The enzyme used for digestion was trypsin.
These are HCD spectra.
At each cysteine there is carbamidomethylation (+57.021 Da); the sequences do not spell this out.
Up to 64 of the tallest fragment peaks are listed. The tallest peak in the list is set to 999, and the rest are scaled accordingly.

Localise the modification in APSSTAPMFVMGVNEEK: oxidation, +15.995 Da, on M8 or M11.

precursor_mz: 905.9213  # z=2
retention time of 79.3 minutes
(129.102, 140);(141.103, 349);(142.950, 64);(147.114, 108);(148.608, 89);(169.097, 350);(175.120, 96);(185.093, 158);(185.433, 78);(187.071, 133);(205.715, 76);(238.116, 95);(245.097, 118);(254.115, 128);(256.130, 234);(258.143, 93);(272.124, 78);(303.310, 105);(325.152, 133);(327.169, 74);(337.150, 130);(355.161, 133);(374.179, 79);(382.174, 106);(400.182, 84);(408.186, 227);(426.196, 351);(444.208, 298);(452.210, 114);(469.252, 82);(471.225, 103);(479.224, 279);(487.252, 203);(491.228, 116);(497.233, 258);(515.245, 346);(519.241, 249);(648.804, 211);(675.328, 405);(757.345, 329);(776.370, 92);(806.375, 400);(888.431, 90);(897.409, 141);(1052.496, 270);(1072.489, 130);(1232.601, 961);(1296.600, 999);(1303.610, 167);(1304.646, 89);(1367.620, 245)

A modification at M8 accounts for y7 at 806.375 and y9 at 1052.496, whereas one at M11 does not. The site is M8: APSSTAPM[+15.9949]FVMGVNEEK.

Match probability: 0.99
Fragment matches: y1 (147.114), y4 (519.241), y6 (675.328), y7 (806.375), y9 (1052.496), y11 (1296.600), y11++ (648.804), y12 (1367.620), b2 (169.097), b3 (256.130), b5 (444.208), b6 (515.245), y1-H2O (129.102), y2-H2O (258.143), y11-CH4SO (1232.601), b3-H2O (238.116), b4-H2O (325.152), b5-H2O (426.196), b6-H2O (497.233), a2 (141.103), a6 (487.252), precursor-NH3++ (897.409), internal-PS (185.093), internal-PM[+15.9949] (245.097), internal-PSS-H2O (254.115), internal-PSS (272.124), internal-GVNE (400.182)